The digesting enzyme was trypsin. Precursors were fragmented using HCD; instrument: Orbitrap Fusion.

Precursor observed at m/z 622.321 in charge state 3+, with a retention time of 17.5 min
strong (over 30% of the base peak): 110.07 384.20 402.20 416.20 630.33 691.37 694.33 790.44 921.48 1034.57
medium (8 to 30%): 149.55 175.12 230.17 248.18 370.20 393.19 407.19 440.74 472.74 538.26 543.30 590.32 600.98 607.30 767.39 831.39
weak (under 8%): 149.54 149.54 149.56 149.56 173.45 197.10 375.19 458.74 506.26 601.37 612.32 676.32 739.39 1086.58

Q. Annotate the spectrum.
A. y1 at 175.12 | y5 at 590.32 | y6 at 691.37 | y7 at 790.44 | y8 at 921.48 | y9 at 1034.57 | b3 at 607.30 | b4 at 694.33 | b5 at 831.39 | b5++ at 416.20 | b6++ at 472.74 | b7++ at 538.26 | b3-CH4SO at 543.30 | b4-CH4SO at 630.33 | b4-H2O at 676.32 | b5-CH4SO at 767.39 | b5-H2O++ at 407.19 | immonium H at 110.07 | intact tag at 230.17

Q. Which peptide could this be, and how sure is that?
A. (tmt)-M(ox)TESHLMVTSQSLR, probability 0.99

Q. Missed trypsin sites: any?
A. Zero.

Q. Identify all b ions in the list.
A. b3, b4, b5, b6 and b7.

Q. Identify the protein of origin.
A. DCC-interacting protein 13-beta (APPL2, Q8NEU8), residues 532 to 545.

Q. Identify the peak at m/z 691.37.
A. m/z 691.37: y6, the last 6 residues (TSQSLR), charge 1+.